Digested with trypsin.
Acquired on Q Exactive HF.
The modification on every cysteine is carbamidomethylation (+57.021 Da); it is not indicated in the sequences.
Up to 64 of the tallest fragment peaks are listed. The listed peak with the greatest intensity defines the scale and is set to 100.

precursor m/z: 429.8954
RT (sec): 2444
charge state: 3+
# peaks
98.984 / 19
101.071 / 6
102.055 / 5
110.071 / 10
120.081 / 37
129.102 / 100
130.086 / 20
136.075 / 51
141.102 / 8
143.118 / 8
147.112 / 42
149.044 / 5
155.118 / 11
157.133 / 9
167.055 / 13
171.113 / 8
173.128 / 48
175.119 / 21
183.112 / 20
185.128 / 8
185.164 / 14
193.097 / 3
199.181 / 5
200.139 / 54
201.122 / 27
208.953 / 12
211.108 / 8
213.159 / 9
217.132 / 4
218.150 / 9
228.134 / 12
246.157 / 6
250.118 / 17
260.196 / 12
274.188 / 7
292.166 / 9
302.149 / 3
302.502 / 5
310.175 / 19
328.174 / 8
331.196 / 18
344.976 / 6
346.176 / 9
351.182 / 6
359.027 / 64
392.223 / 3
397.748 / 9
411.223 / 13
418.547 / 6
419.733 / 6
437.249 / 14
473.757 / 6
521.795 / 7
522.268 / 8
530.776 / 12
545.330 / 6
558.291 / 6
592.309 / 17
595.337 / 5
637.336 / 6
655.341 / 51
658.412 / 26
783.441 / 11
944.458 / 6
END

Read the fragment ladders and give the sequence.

Taking the precursor at m/z 429.8954 with its charge of 3+, we get a neutral mass of 1286.664 Da.

y series, read from the C-terminus, starting from water plus a proton (19.018):
y1 147.112: +128.094 = K
y2 310.175: +163.063 = Y
y3 411.223: +101.048 = T
y4 558.291: +147.068 = F
y5 655.341: +97.050 = P
y6 783.441: +128.100 = K
MH+ - last y ion: 504.23 = a gap, left open

Partial sequence: (504.23 Da)KPFTYK.

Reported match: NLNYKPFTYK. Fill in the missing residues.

504.23: NLNY, 504.233 by calculation
Whole peptide: calculated 1286.666 Da, measured 1286.664.

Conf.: 99%
Ion assignments:
m/z 120.081: F immonium
m/z 129.102: y1-H2O
m/z 130.086: y1-NH3
m/z 136.075: Y immonium
m/z 147.112: y1
m/z 200.139: a2
m/z 211.108: b2-NH3
m/z 228.134: b2
m/z 292.166: y2-H2O
m/z 310.175: y2
m/z 328.174: y5(2+)
m/z 346.176: PFT internal
m/z 392.223: y6(2+)
m/z 411.223: y3
m/z 473.757: y7(2+)
m/z 522.268: y8-NH3(2+)
m/z 530.776: y8(2+)
m/z 558.291: y4
m/z 637.336: y5-H2O
m/z 655.341: y5
m/z 783.441: y6